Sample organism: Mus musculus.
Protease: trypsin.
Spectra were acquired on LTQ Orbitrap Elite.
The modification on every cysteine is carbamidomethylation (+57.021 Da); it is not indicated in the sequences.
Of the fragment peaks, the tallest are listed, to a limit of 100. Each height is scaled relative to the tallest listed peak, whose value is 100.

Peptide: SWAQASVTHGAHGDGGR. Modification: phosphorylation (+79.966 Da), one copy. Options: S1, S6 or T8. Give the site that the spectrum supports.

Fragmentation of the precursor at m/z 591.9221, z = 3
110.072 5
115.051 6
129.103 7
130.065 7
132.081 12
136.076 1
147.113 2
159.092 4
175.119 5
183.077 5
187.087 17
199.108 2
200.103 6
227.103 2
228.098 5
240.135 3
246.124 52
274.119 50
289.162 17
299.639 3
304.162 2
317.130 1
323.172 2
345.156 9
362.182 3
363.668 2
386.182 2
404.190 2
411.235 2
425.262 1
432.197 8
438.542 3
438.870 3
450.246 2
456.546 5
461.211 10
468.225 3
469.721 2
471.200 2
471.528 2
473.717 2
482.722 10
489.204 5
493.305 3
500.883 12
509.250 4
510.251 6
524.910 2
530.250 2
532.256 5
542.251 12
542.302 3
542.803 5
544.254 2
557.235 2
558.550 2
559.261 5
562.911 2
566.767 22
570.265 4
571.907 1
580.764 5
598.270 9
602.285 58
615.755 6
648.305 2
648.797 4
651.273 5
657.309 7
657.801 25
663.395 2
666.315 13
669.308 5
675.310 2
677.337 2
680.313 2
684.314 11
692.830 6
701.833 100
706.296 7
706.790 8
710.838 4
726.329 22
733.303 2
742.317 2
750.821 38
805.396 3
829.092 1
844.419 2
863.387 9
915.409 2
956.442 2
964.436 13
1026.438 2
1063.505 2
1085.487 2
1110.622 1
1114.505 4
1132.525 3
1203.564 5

Site: S6. Peptide: SWAQAS[Phospho]VTHGAHGDGGR. There is a fit between y(10) 2+ at 482.722, y(11) 2+ at 532.256 and y(10) at 964.436 and S6, and none between y(10) 2+ at 482.722, y(11) 2+ at 532.256 and y(10) at 964.436 and T8. A modification at S6 accounts for b(2) at 274.119, b(3) at 345.156 and y(15) 2+ at 750.821, whereas one at S1 does not.

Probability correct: 0.99
Peak labels: immonium H 110.072; int. GG 115.051; immonium W 159.092; y(1) 175.119; int. AQ 200.103; a(2) 246.124; b(2) 274.119; y(3) 289.162; y(6) 2+ 299.639; b(3) 345.156; y(8) 2+ 363.668; y(4)-H2O 386.182; y(4) 404.190; y(9) 2+ 432.197; y(5) 461.211; y(10)-H2O 2+ 473.717; y(10) 2+ 482.722; y(15) 3+ 500.883; y(11) 2+ 532.256; b(5) 544.254; prec-H3PO4 3+ 559.261; y(16) 3+ 562.911; y(12)-H3PO4 2+ 566.767; y(6) 598.270; y(13)-H3PO4 2+ 602.285; y(12) 2+ 615.755; y(13) 2+ 651.273; y(14)-H3PO4 2+ 666.315; y(7) 669.308; y(15)-H3PO4 2+ 701.833; y(14)-H2O 2+ 706.296; y(14)-NH3 2+ 706.790; y(8) 726.329; y(15) 2+ 750.821; y(9) 863.387; y(10) 964.436; y(11) 1063.505; y(12)-H3PO4 1132.525; y(13)-H3PO4 1203.564